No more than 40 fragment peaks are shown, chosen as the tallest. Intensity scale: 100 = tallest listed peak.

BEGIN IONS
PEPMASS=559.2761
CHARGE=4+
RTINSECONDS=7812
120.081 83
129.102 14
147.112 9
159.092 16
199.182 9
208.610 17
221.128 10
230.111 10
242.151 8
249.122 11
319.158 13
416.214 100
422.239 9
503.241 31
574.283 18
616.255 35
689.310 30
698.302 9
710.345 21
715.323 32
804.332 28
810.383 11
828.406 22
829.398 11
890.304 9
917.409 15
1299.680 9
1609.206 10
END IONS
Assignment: DKDQEVLLQTFLDDASPGDK (0.99)
Elemental formula: C96H152N24O37; Precursor mass error: +0.1 ppm; Intensity explained: 86%
Assigned peaks: 416.214 [y4], 120.081 [F immonium], 616.255 [b5], 715.323 [b6], 503.241 [y5], 689.310 [y7], 804.332 [y8], 828.406 [b7], 574.283 [y6], 208.610 [y4(2+)], 917.409 [y9], 129.102 [y1-18], 319.158 [y3], 249.122 [internal-TF], 810.383 [b7-18], 221.128 [internal-TF-28], 230.111 [internal-QT], 147.112 [y1], 698.302 [b6-17], 1299.680 [b11-18], 242.151 [internal-LQ]

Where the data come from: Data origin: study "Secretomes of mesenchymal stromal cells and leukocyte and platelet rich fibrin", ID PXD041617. The analysed material came from Homo sapiens. Sample conditions: material: L-PRF conditioned medium; extract: conditioned medium, 3 kDa ultrafiltration. Protease for the digest: trypsin. Fragmentation was carried out by HCD, with LTQ Orbitrap Elite as the instrument.